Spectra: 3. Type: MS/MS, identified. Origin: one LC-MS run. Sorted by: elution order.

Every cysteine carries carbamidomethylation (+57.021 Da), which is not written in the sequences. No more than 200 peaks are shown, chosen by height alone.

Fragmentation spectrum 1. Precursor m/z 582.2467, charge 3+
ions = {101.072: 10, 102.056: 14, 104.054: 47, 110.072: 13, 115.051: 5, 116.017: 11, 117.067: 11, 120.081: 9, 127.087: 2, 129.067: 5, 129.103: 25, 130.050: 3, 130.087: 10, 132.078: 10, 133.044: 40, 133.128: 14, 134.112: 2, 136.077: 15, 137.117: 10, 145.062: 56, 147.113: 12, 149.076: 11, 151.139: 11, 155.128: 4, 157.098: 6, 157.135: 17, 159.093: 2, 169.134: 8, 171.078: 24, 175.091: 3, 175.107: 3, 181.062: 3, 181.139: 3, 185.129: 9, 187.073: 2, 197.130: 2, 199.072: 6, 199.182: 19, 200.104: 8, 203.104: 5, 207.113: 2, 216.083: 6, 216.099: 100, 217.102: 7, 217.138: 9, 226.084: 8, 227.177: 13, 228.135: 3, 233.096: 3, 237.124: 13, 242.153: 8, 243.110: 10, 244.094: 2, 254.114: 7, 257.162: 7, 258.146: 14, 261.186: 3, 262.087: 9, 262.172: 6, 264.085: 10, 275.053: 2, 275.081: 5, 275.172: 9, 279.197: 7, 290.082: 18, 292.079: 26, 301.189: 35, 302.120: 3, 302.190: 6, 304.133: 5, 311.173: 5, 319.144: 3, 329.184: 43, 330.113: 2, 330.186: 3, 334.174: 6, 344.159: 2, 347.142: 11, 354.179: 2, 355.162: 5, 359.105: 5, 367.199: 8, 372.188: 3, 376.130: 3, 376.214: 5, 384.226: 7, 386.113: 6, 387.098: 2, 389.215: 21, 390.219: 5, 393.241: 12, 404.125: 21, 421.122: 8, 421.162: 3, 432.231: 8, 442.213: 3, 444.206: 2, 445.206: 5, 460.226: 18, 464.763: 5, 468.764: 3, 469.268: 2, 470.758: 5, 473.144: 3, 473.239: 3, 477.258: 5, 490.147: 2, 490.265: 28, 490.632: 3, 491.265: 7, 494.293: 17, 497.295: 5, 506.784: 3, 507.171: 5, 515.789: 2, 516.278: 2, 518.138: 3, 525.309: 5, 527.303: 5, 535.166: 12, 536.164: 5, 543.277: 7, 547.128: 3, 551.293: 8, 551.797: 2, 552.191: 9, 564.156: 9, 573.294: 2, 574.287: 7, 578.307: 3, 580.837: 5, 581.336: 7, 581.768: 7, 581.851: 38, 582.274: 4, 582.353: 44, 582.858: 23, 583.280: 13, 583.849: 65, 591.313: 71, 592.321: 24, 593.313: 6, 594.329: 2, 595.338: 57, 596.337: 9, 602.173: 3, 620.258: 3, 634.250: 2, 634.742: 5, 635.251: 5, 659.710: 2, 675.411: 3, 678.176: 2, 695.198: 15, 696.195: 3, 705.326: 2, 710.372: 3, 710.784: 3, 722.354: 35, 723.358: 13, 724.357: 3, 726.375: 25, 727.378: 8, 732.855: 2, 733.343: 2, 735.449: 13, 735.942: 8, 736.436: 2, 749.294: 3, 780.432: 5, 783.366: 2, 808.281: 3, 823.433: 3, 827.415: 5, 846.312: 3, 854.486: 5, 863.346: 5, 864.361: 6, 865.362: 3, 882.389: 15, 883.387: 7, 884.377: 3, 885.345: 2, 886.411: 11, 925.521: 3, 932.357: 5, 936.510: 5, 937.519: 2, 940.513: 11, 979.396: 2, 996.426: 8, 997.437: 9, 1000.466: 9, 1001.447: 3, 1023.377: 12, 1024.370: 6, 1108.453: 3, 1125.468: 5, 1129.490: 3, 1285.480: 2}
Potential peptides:
* SGAIMCENCMTTNQK | confident, 99%
PTMs: only the fixed ones
Share of listed intensity explained: 45%
Precursor neutral mass: 1743.718 Da
Peak labels: 101.072 (imm(Q)) | 102.056 (imm(E)) | 104.054 (imm(M)) | 117.067 (a2) | 129.103 (y1-H2O) | 130.087 (y1-NH3) | 133.044 (imm(C(cam))) | 145.062 (b2) | 147.113 (y1) | 216.099 (b3) | 217.102 (b3 M+1) | 237.124 (y4-NH3^2) | 242.153 (int GAI) | 257.162 (y2-H2O) | 258.146 (y2-NH3) | 275.172 (y2) | 301.189 (a4) | 302.190 (a4 M+1) | 311.173 (b4-H2O) | 329.184 (b4) | 330.186 (b4 M+1) | 344.159 (int TNQ) | 372.188 (y3-NH3) | 386.113 (int CEN-H2O) | 389.215 (y3) | 390.219 (y3 M+1) | 404.125 (int CEN) | 421.122 (int MCE) | 432.231 (a5) | 442.213 (b5-H2O) | 445.206 (int TTNQ) | 460.226 (b5) | 473.239 (y4-NH3) | 490.265 (y4) | 491.265 (y4 M+1) | 507.171 (int NCMT) | 535.166 (int MCEN) | 564.156 (int CENC) | 574.287 (y5-NH3) | 591.313 (y5) | 592.321 (y5 M+1) | 620.258 (b6) | 634.250 (y10-H2O^2) | 634.742 (y10-NH3^2) | 705.326 (y6-NH3) | 722.354 (y6) | 723.358 (y6 M+1) | 724.357 (y6 M+2) | 749.294 (b7) | 846.312 (b8-NH3) | 863.346 (b8) | 882.389 (y7) | 883.387 (y7 M+1) | 979.396 (y8-NH3) | 996.426 (y8) | 997.437 (y8 M+1) | 1023.377 (b9) | 1108.453 (y9-NH3) | 1125.468 (y9)

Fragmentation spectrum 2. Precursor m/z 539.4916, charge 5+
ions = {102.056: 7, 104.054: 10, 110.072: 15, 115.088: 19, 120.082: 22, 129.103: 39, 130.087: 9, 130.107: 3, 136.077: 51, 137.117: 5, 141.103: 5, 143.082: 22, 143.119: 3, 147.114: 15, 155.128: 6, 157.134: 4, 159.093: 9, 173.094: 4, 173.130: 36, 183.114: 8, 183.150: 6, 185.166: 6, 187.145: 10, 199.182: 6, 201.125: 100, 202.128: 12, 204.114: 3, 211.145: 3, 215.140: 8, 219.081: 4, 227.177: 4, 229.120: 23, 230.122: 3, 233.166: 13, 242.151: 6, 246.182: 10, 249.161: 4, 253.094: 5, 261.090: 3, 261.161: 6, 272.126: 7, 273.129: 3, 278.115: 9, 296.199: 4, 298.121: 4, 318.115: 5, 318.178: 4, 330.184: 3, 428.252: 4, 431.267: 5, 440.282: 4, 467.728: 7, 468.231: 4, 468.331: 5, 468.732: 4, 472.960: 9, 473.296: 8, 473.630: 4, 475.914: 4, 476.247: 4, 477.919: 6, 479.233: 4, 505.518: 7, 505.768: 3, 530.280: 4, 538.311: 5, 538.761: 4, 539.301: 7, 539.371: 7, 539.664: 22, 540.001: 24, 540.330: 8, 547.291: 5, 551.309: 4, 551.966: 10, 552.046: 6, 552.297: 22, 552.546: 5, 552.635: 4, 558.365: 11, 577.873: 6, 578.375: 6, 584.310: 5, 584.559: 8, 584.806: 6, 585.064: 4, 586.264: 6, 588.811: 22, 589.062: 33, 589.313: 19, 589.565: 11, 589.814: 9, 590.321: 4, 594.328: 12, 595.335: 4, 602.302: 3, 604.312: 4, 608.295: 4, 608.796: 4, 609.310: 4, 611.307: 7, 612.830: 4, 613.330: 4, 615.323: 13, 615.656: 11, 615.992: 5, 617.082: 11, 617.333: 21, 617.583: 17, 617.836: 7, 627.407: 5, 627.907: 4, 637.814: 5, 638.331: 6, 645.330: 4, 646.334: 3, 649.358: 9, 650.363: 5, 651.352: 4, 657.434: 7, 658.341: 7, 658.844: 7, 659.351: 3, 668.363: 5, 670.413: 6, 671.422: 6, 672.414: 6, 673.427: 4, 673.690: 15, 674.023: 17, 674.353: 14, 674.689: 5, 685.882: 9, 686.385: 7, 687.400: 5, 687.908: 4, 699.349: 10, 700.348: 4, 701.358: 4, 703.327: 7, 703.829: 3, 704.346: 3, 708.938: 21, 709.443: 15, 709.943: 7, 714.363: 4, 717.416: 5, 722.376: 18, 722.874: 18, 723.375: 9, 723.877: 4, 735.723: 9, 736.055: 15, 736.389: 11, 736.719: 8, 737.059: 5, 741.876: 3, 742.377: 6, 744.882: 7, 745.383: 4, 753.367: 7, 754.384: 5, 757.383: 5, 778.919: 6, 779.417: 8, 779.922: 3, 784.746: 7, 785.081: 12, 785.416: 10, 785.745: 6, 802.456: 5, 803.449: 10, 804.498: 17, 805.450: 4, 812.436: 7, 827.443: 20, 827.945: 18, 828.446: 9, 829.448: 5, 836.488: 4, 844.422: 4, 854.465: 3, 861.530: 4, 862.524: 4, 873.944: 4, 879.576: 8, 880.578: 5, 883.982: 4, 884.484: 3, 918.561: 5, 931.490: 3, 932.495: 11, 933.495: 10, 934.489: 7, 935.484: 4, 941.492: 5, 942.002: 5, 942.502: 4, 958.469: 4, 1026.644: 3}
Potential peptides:
* DLIFSVHDIPLGAHQRPEETYKK | confident, 99%
PTMs: none
Share of listed intensity explained: 36%
Precursor neutral mass: 2692.422 Da
Peak labels: 102.056 (imm(E)) | 110.072 (imm(H)) | 120.082 (imm(F)) | 129.103 (y1-H2O) | 130.087 (y1-NH3) | 130.107 (y1-H2O M+1) | 136.077 (imm(Y)) | 147.114 (y1) | 201.125 (a2) | 202.128 (a2 M+1) | 229.120 (b2) | 230.122 (b2 M+1) | 242.151 (int LGA) | 261.161 (y4-H2O^2) | 551.966 (y14^3) | 658.341 (y10^2) | 658.844 (y10^2 M+1) | 659.351 (y10^2 M+2) | 668.363 (y5) | 673.690 (y17^3) | 674.023 (y17^3 M+1) | 674.353 (y17^3 M+2) | 674.689 (y17^3 M+3) | 722.376 (y12^2) | 722.874 (y12^2 M+1) | 723.375 (y12^2 M+2) | 723.877 (y12^2 M+3) | 735.723 (y19^3) | 736.055 (y19^3 M+1) | 736.389 (y19^3 M+2) | 736.719 (y19^3 M+3) | 778.919 (y13^2) | 779.417 (y13^2 M+1) | 779.922 (y13^2 M+2) | 784.746 (y20^3) | 785.081 (y20^3 M+1) | 785.416 (y20^3 M+2) | 785.745 (y20^3 M+3) | 812.436 (b7) | 827.443 (y14^2) | 827.945 (y14^2 M+1) | 828.446 (y14^2 M+2) | 883.982 (y15^2) | 884.484 (y15^2 M+1) | 932.495 (y16-H2O^2) | 941.492 (y16^2) | 942.002 (y16^2 M+1) | 942.502 (y16^2 M+2)

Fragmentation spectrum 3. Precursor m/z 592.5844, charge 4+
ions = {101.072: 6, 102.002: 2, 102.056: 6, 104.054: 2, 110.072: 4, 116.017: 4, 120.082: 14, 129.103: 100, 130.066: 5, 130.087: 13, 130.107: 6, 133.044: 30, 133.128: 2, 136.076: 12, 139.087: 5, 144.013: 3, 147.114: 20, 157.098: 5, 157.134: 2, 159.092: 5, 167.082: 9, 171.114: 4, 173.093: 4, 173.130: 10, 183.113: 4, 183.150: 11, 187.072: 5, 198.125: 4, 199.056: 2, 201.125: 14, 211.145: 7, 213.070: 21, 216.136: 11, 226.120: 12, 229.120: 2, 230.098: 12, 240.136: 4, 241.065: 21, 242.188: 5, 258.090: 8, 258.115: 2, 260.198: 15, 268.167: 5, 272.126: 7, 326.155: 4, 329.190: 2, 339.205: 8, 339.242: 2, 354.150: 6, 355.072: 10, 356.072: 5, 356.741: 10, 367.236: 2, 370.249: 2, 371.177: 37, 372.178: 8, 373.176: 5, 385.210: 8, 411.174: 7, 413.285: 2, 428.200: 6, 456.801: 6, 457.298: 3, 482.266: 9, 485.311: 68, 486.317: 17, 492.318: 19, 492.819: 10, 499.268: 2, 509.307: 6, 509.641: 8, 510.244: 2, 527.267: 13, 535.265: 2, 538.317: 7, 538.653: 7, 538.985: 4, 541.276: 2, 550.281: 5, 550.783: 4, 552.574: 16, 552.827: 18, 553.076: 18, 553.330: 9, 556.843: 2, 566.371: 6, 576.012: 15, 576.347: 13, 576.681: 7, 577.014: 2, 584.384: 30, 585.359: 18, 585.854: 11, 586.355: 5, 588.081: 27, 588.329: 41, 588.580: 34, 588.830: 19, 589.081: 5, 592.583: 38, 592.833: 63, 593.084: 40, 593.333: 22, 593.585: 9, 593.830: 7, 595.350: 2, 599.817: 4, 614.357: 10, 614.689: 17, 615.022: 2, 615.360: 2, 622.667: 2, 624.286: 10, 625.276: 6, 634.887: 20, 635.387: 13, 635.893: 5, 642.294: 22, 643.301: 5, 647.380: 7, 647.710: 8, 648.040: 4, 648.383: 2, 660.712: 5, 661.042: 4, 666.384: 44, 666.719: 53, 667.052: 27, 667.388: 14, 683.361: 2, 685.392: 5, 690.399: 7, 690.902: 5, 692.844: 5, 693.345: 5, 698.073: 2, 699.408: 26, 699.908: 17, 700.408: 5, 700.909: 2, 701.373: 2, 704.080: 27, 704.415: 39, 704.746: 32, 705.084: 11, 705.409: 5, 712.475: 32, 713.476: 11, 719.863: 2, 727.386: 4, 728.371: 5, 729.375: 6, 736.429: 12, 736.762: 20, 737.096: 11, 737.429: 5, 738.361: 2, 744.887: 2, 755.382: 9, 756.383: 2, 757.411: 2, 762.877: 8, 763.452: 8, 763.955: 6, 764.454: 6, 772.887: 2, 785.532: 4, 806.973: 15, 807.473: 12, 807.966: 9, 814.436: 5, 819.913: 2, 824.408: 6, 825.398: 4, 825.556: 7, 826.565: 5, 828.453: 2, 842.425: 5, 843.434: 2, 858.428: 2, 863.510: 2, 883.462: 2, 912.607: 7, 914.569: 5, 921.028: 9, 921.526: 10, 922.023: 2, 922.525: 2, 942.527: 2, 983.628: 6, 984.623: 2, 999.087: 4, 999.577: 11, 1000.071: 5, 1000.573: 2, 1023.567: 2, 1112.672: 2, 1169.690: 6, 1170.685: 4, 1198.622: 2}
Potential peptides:
* CPLGVDISKEVGEASIKVPQLK | confident, 99%
PTMs: only the fixed ones
Share of listed intensity explained: 84%
Precursor neutral mass: 2366.308 Da
Peak labels: 101.072 (imm(Q)) | 102.056 (imm(E)) | 129.103 (y1-H2O) | 130.087 (y1-NH3) | 130.107 (y1-H2O M+1) | 133.044 (a1) | 147.114 (y1) | 157.098 (int GV) | 171.114 (int LG) | 173.130 (int IS-CO) | 183.113 (int IS-H2O) | 183.150 (int PL-CO) | 187.072 (int GE) | 198.125 (int PQ-CO) | 201.125 (int IS) | 211.145 (int PL) | 216.136 (int SK) | 226.120 (int PQ) | 229.120 (int DI) | 230.098 (a2) | 242.188 (y2-H2O) | 258.090 (b2) | 260.198 (y2) | 268.167 (int PLG) | 272.126 (int GVD) | 339.205 (int PQL) | 356.741 (y6^2) | 367.236 (int PLGV) | 370.249 (y3-H2O) | 371.177 (b3) | 372.178 (b3 M+1) | 385.210 (int LGVD) | 413.285 (y7^2) | 428.200 (b4) | 456.801 (y8^2) | 457.298 (y8^2 M+1) | 482.266 (int PLGVD) | 485.311 (y4) | 486.317 (y4 M+1) | 492.318 (y9^2) | 492.819 (y9^2 M+1) | 509.307 (y14^3) | 509.641 (y14^3 M+1) | 527.267 (b5) | 538.317 (y15^3) | 538.653 (y15^3 M+1) | 538.985 (y15^3 M+2) | 541.276 (b10-H2O^2) | 550.281 (b10^2) | 550.783 (b10^2 M+1) | 552.574 (y21^4) | 552.827 (y21^4 M+1) | 553.076 (y21^4 M+2) | 553.330 (y21^4 M+3) | 556.843 (y10^2) | 576.012 (y16^3) | 576.347 (y16^3 M+1) | 576.681 (y16^3 M+2) | 577.014 (y16^3 M+3) | 584.384 (y5) | 585.359 (y11^2) | 588.081 (precursor-H2O^4) | 588.329 (precursor-NH3^4) | 588.580 (precursor-NH3^4 M+1) | 588.830 (precursor-NH3^4 M+2) | 589.081 (precursor-NH3^4 M+3) | 592.583 (precursor^4) | 592.833 (precursor^4 M+1) | 593.084 (precursor^4 M+2) | 593.333 (precursor^4 M+3) | 595.350 (int PLGVDI) | 599.817 (b11^2) | 614.357 (y17^3) | 614.689 (y17^3 M+1) | 615.022 (y17^3 M+2) | 615.360 (y17^3 M+3) | 624.286 (b6-H2O) | 634.887 (y12^2) | 635.387 (y12^2 M+1) | 635.893 (y12^2 M+2) | 642.294 (b6) | 643.301 (b6 M+1) | 647.380 (y18^3) | 647.710 (y18^3 M+1) | 648.040 (y18^3 M+2) | 666.384 (y19^3) | 666.719 (y19^3 M+1) | 667.052 (y19^3 M+2) | 667.388 (y19^3 M+3) | 690.399 (y13-H2O^2) | 690.902 (y13-H2O^2 M+1) | 692.844 (b13^2) | 693.345 (b13^2 M+1) | 699.408 (y13^2) | 699.908 (y13^2 M+1) | 700.408 (y13^2 M+2) | 700.909 (y13^2 M+3) | 704.080 (y20^3) | 704.415 (y20^3 M+1) | 704.746 (y20^3 M+2) | 705.084 (y20^3 M+3) | 712.475 (y6) | 713.476 (y6 M+1) | 727.386 (a7) | 728.371 (b14^2) | 736.429 (y21^3) | 736.762 (y21^3 M+1) | 737.096 (y21^3 M+2) | 737.429 (y21^3 M+3) | 755.382 (b7) | 756.383 (b7 M+1) | 762.877 (b15-H2O^2) | 763.452 (y14^2) | 763.955 (y14^2 M+1) | 764.454 (y14^2 M+2) | 806.973 (y15^2) | 807.473 (y15^2 M+1) | 819.913 (b16-NH3^2) | 824.408 (b8-H2O) | 825.556 (y7) | 826.565 (y7 M+1) | 863.510 (y16^2) | 883.462 (b17-H2O^2) | 921.028 (y17^2) | 921.526 (y17^2 M+1) | 922.023 (y17^2 M+2) | 922.525 (y17^2 M+3) | 983.628 (y9) | 984.623 (y9 M+1) | 1112.672 (y10) | 1169.690 (y11) | 1170.685 (y11 M+1) | 1198.622 (b11)

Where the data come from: Sample organism: Homo sapiens. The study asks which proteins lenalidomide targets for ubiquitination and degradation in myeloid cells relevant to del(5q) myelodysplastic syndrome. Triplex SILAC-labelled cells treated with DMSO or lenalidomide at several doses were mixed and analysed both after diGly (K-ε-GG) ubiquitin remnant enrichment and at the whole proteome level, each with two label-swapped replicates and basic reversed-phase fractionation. Sample conditions: extract: whole proteome; method: triplex SILAC (light/medium/heavy), basic reversed-phase fractionation, Q Exactive; silac mix: light DMSO, medium lenalidomide 1 uM, heavy lenalidomide 10 uM; fraction: 16. Cleaved with trypsin. Fragmentation was carried out by HCD.